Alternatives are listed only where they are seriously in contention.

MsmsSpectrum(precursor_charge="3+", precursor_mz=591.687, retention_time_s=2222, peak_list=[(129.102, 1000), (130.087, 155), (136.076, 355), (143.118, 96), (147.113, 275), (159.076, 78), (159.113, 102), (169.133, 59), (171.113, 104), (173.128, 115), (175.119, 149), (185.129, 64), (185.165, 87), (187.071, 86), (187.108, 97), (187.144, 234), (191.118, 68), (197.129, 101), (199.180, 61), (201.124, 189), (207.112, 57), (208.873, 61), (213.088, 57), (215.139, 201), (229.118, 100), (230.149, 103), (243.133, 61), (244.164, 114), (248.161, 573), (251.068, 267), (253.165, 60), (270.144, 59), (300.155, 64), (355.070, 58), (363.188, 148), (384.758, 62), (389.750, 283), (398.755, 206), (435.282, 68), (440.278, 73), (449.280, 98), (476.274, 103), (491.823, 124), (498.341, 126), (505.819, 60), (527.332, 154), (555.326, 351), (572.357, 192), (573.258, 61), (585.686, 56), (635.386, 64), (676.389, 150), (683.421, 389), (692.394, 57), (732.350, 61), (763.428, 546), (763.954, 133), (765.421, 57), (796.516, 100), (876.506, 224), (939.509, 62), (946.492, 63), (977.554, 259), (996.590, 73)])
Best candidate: LRDGIKLTLSSLIDTK [near certain]
Modified residues: none; Calculated mass: 1772.0407 Da; Explained intensity: 66%; Cleavages seen: 10 of 15; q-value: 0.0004; Order not fixed by the main ion series: L1-I5, S11-L12
Assigned peaks:
y1-H2O 129.102
y1-NH3 130.087
internal GI-CO 143.118
y1 147.113
internal GI 171.113
internal LS-CO 173.128
internal LT-CO 187.144
internal LT-H2O 197.129
internal LS 201.124
internal LT 215.139
internal ID 229.118
y2-H2O 230.149
y2 248.161
b2-NH3 253.165
y3 363.188
b7-H2O++ 389.750
b7++ 398.755
b8-H2O++ 440.278
b8++ 449.280
y4 476.274
b9++ 505.819
a5 527.332
b5 555.326
prec-H2O+++ 585.686
y6 676.389
b6 683.421
y7 763.428
y8 876.506
y9 977.554

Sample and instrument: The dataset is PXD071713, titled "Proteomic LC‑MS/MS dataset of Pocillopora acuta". The analysed material came from Pocillopora acuta. The protease used was trypsin. Instrument used: Q Exactive HF. Fragmentation used: HCD.